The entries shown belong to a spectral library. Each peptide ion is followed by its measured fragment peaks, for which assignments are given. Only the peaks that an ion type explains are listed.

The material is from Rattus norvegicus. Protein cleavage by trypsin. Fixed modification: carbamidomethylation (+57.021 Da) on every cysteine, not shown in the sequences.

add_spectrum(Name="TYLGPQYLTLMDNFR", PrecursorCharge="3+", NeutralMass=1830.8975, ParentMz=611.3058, peak_list={237.123: (999, "a2+"), 136.075: (830, "immonium Y"), 436.229: (447, "y3+"), 682.295: (447, "y5+"), 101.071: (422, "immonium Q"), 896.426: (370, "y7+"), 226.118: (347, "internal PQ"), 265.117: (285, "b2+"), 795.378: (253, "y6+"), 175.118: (249, "y1+"), 120.081: (239, "immonium F"), 551.255: (238, "y4+"), 187.144: (219, "internal LT-CO"), 283.139: (146, "internal GPQ"), 104.053: (133, "immonium M"), 215.138: (131, "internal LT"), 155.081: (114, "internal GP"), 1009.511: (107, "y8+"), 127.086: (94, "internal GP-CO"), 642.322: (93, "b6-H2O+"), 197.128: (88, "internal LT-H2O"), 389.180: (86, "internal PQY"), 158.092: (86, "y1-NH3+"), 419.203: (75, "y3-NH3+"), 305.160: (67, "y2-NH3+"), 1172.569: (66, "y9+"), 198.123: (64, "internal PQ-CO"), 660.333: (59, "b6+"), 396.223: (59, "internal LGPQ"), 446.202: (58, "internal GPQY"), 322.186: (55, "y2+"), 805.386: (53, "b7-H2O+"), 361.116: (53, "internal MDN"), 360.190: (52, "b3-H2O+"), 514.264: (52, "b5-H2O+"), 230.077: (51, "internal DN"), 435.222: (50, "b4+"), 991.498: (47, "y8-H2O+"), 378.200: (44, "b3+"), 1154.560: (43, "y9-H2O+")})
Match confidence: 0.99

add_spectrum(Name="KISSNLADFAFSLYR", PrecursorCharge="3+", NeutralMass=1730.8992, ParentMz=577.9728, peak_list={120.081: (999, "immonium F"), 685.365: (278, "y5+"), 538.298: (222, "y4+"), 136.076: (165, "immonium Y"), 756.402: (150, "y6+"), 175.119: (150, "y1+"), 829.440: (139, "b8+"), 530.293: (92, "b5+"), 235.108: (91, "internal FS"), 1018.496: (82, "y8+"), 643.375: (69, "b6+"), 321.155: (68, "y2-NH3+"), 451.264: (64, "y3+"), 513.266: (59, "b5-NH3+"), 338.182: (58, "y2+"), 903.469: (57, "y7+"), 191.118: (52, "internal FA-CO"), 158.092: (50, "y1-NH3+"), 173.128: (39, "internal IS-CO"), 402.198: (39, "internal ISSN"), 219.112: (33, "internal FA"), 334.139: (31, "internal ADF"), 187.071: (31, "internal AD"), 615.381: (28, "a6+"), 306.144: (28, "internal AFS"), 249.159: (27, "internal LY-CO"), 667.353: (24, "y5-H2O+"), 288.134: (24, "internal AFS-H2O"), 289.114: (24, "internal SSN"), 714.412: (23, "b7+"), 277.154: (22, "internal LY"), 434.238: (22, "y3-NH3+"), 521.271: (22, "y4-NH3+"), 263.102: (22, "internal DF"), 201.123: (20, "internal IS"), 207.112: (13, "internal FS-CO")})
Match confidence: 0.99

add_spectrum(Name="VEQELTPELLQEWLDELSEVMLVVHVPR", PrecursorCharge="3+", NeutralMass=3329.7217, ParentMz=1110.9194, peak_list={272.171: (999, "y2+"), 101.071: (925, "immonium Q"), 340.186: (830, "internal PEL"), 607.365: (640, "y5+"), 357.176: (608, "b3+"), 229.118: (558, "b2+"), 508.299: (550, "y4+"), 1265.698: (549, "y11+"), 201.123: (429, "a2+"), 1622.857: (416, "y14+"), 371.240: (385, "y3+"), 486.218: (342, "b4+"), 371.192: (335, "internal QEL"), 710.373: (328, "internal PELLQE"), 706.434: (325, "y6+"), 453.269: (324, "internal PELL"), 369.139: (323, "internal EQE-H2O"), 950.558: (315, "y8+"), 387.149: (303, "internal EQE"), 175.119: (285, "y1+"), 1049.622: (279, "y9+"), 1735.950: (277, "y15+"), 819.516: (272, "y7+"), 1378.779: (266, "y12+"), 102.055: (260, "immonium E"), 1923.004: (255, "y16+ isotope"), 159.091: (253, "immonium W"), 186.123: (224, "y3++"), 1507.814: (199, "y13+"), 581.328: (177, "y10-NH3++"), 1922.005: (152, "y16+")})
Match confidence: 0.90

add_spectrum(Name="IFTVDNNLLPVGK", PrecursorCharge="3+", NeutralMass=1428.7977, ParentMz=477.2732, peak_list={120.081: (999, "immonium F"), 204.134: (794, "y2+"), 400.254: (695, "y4+"), 129.102: (493, "y1-H2O+"), 147.112: (349, "y1+"), 233.164: (290, "a2+"), 513.338: (239, "y5+"), 130.086: (227, "y1-NH3+"), 303.202: (195, "y3+"), 261.159: (186, "b2+"), 186.123: (159, "y2-H2O+"), 344.195: (112, "b3-H2O+"), 254.149: (85, "internal PVG"), 362.206: (79, "b3+"), 200.631: (74, "y4++"), 344.119: (63, "internal DNN"), 382.243: (63, "y4-H2O+"), 187.107: (62, "y2-NH3+")})
Match confidence: 0.99